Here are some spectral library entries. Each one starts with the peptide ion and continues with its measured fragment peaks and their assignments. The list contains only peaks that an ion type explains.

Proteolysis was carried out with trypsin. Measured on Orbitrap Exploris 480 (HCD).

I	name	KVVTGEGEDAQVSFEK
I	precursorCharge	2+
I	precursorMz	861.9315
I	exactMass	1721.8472
MZ	Relative intensity	annotation
101.107	108	a1
129.102	999	y1-H2O
147.113	164	y1
211.144	115	b2-NH3
228.170	137	b2
258.144	103	y2-H2O
276.156	115	y2
309.228	98	b3-H2O
327.239	240	b3
423.223	125	y3
428.287	101	b4
510.256	367	y4
609.323	142	y5
614.354	134	b6
808.415	217	y7
852.926	317	parent-H2O 2+
915.440	104	b9
923.446	127	y8
1109.510	358	y10
1114.540	143	b11
1213.606	173	b12
1238.550	121	y11
1295.571	437	y12
1396.622	646	y13
1495.690	459	y14
1594.757	148	y15
//
Match probability: 99%